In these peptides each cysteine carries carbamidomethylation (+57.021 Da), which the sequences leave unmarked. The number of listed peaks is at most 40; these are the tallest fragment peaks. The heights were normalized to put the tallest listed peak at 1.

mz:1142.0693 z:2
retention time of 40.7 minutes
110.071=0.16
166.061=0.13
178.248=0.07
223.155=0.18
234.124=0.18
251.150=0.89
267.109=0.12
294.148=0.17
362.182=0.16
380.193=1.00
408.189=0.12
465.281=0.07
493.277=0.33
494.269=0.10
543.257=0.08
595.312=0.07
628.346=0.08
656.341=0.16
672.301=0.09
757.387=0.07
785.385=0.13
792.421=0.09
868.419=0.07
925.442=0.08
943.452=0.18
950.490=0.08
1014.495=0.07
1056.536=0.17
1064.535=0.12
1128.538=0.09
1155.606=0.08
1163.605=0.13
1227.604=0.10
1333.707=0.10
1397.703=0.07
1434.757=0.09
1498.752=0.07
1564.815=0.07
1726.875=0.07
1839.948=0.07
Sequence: LHELYETGIVNSANFTSLM[+15.9949]K
Estimated probability: 99%
Modified residues: oxidation on M19; Formula: C101H159N25O33S; Explained intensity: 89%; Bonds covered: 13 of 19; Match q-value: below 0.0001; Observed mass: 2282.124 Da
Peak annotations: 110.071 H immonium, 223.155 a2, 251.150 b2, 267.109 int HE, 294.148 y2, 362.182 b3-H2O, 380.193 b3, 465.281 a4, 493.277 b4, 494.269 y4, 543.257 int HELY, 595.312 y5, 628.346 a5, 656.341 b5, 757.387 a6, 785.385 b6, 792.421 y7-CH4SO, 868.419 b7-H2O, 925.442 b8-H2O, 943.452 b8, 950.490 y9-CH4SO, 1014.495 y9, 1056.536 b9, 1064.535 y10-CH4SO, 1128.538 y10, 1155.606 b10, 1163.605 y11-CH4SO, 1227.604 y11, 1333.707 y13-CH4SO, 1397.703 y13, 1434.757 y14-CH4SO, 1498.752 y14, 1726.875 y16-CH4SO, 1839.948 y17-CH4SO

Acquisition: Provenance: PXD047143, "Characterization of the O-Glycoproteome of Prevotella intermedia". This one is from Prevotella intermedia ATCC 25611 = DSM 20706. The sample: strain: ATCC 25611. Proteins were cut into peptides with trypsin. Instrument of acquisition: Orbitrap Fusion Lumos.